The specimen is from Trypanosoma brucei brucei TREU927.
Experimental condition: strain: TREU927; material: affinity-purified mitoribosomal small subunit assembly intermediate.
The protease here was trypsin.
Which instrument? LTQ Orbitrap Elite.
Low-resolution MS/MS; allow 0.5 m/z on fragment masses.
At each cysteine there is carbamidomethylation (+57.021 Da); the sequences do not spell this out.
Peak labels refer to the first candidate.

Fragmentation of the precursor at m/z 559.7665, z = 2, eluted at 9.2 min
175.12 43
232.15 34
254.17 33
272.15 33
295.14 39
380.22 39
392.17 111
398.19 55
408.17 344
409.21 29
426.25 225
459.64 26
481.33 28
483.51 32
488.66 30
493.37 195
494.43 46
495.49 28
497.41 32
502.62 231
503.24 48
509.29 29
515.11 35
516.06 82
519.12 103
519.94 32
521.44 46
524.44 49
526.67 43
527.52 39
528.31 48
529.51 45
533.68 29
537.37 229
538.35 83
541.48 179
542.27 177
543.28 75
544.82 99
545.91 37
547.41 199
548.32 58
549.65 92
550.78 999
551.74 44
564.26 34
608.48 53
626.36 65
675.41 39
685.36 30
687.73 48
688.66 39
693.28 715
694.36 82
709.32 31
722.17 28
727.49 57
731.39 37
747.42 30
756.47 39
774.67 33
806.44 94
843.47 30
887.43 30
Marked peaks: 175.12 y1 | 232.15 y2 | 392.17 y3 | 493.37 y4 | 564.26 y5 | 693.28 y6 | 806.44 y7 | 426.25 b5 | 626.36 b7 | 727.49 b8 | 887.43 b9 | 675.41 y6-H2O | 295.14 b4-H2O | 408.17 b5-H2O | 537.37 b6-H2O | 709.32 b8-H2O | 550.78 parent-H2O(2+) | 409.21 b5-H2O iso1 | 494.43 y4 iso1 | 538.35 b6-H2O iso1 | 694.36 y6 iso1
Assignment: GGPTIEATCGR (confidence 99%)
PTMs: only the fixed ones | Molecular formula: C44H75N15O17S | Intensity explained: 58% | From protein: Uncharacterized protein (Tb10.6k15.1200, Q38A53) | Taxon: Trypanosoma brucei | Measured neutral mass: 1117.518 Da | Order not shown by the fragments: G1-T4